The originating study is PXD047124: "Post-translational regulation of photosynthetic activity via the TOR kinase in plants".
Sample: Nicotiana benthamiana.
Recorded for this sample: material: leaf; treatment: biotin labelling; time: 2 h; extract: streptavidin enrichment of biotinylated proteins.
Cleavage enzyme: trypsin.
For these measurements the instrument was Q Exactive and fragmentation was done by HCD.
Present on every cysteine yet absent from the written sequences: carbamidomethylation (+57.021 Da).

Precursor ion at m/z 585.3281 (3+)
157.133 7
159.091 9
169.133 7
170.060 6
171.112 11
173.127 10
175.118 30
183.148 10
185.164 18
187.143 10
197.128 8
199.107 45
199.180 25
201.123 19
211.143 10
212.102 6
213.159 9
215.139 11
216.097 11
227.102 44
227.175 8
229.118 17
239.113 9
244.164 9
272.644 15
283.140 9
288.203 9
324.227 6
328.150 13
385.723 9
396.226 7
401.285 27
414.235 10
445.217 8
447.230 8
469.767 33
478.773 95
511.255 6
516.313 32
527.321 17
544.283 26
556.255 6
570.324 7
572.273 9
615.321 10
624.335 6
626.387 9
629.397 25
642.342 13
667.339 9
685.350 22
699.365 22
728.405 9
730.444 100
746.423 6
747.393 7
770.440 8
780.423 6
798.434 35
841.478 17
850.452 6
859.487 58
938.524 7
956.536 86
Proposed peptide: GDKLIDGVPETLDLLR (0.99)
Modified residues: none; Molecular formula: C77H132N20O26; Monoisotopic mass: 1752.9622 Da; Mass error: +0.2 ppm; Matched intensity: 74%; Bond coverage: 12 of 15; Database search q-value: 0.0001
Assignments: 169.133 (int. VP-CO); 175.118 (y1); 187.143 (int. TL-CO); 197.128 (int. VP); 199.107 (b4-NH3²⁺); 199.180 (int. LI-CO); 201.123 (int. ID-CO); 215.139 (int. TL); 227.102 (int. PE); 227.175 (int. LI); 229.118 (int. ID); 283.140 (b3-H2O); 288.203 (y2); 328.150 (int. PET); 396.226 (b4-H2O); 401.285 (y3); 414.235 (b4); 469.767 (y8-H2O²⁺); 478.773 (y8²⁺); 516.313 (y4); 527.321 (b5); 624.335 (b6-H2O); 629.397 (y5); 642.342 (b6); 699.365 (b7); 730.444 (y6); 770.440 (a8); 780.423 (b8-H2O); 798.434 (b8); 841.478 (y7-H2O); 859.487 (y7); 938.524 (y8-H2O); 956.536 (y8)